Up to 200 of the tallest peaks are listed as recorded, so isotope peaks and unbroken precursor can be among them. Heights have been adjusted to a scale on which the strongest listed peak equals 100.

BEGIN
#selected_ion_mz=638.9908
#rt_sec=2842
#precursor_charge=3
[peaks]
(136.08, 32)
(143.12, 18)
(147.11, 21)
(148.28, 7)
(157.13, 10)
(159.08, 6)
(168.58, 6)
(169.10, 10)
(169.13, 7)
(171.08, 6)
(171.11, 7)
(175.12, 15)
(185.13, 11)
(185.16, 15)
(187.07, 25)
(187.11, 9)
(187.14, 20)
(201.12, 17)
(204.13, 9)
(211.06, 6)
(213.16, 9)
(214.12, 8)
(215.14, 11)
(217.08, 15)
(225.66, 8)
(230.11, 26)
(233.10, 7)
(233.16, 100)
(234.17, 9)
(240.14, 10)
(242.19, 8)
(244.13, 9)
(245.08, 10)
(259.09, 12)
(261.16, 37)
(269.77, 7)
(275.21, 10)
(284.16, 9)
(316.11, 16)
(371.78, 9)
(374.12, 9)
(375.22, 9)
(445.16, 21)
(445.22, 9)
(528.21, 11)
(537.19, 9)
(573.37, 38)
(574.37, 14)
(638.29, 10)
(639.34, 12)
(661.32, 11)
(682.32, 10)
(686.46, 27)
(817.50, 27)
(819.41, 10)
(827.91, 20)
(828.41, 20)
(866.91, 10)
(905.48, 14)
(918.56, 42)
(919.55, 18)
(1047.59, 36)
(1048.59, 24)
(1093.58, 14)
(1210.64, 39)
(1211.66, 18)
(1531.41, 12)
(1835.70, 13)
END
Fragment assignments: 147.11 y1 +K, 275.21 y2 +K, 573.37 y5 +GQL, 686.46 y6 +I, 817.50 y7 +M, 918.56 y8 +T, 1047.59 y9 +E, 1210.64 y10 +Y, 827.91 y14²⁺, 261.16 b2 +FL, 819.41 y14-NH3²⁺, 233.16 a2, 143.12 int(IG-CO), 157.13 int(LA-CO), 159.08 int(AD-CO), 171.11 int(IG), 185.13 int(LA), 187.07 int(AD), 217.08 int(DE-CO), 233.10 int(TM), 242.19 int(LK), 245.08 int(DE), 259.09 int(EE), 316.11 int(ADE), 374.12 int(DEE), 445.16 int(ADEE), 136.08 immonium Y, 234.17 a2 13C, 574.37 y5 13C, 828.41 y14²⁺ 13C, 1048.59 y9 13C
Suggested sequence: FLADEEYETMIGQLKK, 0.99
PTMs: none | Chemical formula: C86H135N19O28S | Bonds covered: 9 of 15 | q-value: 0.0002 | Species: Anaerostipes caccae

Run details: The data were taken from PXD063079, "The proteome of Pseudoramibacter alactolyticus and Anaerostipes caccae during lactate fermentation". The study's record names Anaerostipes caccae and Pseudoramibacter alactolyticus. Enzyme used for proteolysis: trypsin. Instrument and fragmentation method: Q Exactive, HCD.